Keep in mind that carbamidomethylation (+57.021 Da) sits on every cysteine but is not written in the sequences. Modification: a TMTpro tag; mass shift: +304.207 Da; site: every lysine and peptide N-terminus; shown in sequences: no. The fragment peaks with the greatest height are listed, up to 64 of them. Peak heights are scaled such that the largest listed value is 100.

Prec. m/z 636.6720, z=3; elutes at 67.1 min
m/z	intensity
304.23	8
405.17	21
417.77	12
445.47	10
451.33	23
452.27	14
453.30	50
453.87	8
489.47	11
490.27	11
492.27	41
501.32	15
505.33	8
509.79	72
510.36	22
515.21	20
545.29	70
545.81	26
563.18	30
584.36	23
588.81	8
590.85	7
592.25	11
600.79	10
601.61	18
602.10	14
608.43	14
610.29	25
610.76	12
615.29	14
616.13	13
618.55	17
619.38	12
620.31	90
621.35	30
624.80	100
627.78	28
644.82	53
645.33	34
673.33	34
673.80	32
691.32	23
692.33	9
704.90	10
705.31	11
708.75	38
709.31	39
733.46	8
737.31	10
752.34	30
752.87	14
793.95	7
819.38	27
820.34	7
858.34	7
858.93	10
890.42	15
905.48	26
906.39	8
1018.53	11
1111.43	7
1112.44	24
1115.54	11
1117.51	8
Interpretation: ISAEEAIAQAGASTER
Estimated confidence: 99%
Mods: only the fixed ones | Chemical formula: C73[13C]7H135N21[15N]2O30 | Theoretical neutral mass: 1906.9921 Da | Error: +1.1 ppm | Backbone bonds with an ion: 11 of 15 | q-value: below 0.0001 | Precursor neutral mass: 1906.994 Da
Fragment annotation: 304.23 (y2); 405.17 (y3); 453.30 (b6++); 492.27 (y4); 505.33 (b2); 509.79 (b7++); 545.29 (b8++); 563.18 (y5); 620.31 (y6); 621.35 (y6 isotope); 644.82 (b10++); 673.33 (b11++); 691.32 (y7); 692.33 (y7 isotope); 705.31 (b4); 709.31 (b12++); 752.34 (b13++); 793.95 (b14-H2O++); 819.38 (y8); 820.34 (y8 isotope); 858.34 (b15-H2O++); 890.42 (y9); 905.48 (b6); 906.39 (b6 isotope); 1018.53 (b7)

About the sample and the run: The origin of the sample is Streptomyces formicae. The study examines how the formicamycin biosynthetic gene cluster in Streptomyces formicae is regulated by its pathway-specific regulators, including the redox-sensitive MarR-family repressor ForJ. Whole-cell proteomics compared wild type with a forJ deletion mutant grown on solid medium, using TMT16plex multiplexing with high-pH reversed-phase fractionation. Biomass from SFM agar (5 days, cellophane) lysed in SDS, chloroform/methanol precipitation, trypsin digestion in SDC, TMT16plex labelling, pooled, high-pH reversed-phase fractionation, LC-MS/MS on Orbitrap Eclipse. Conditions of this sample: material: whole-cell biomass; medium: SFM agar; time: 5 days growth. Peptides were generated by digestion with trypsin. Tandem mass spectra were obtained on Orbitrap Eclipse by means of CID fragmentation. Fragment masses are of low resolution, good to about 0.5 m/z.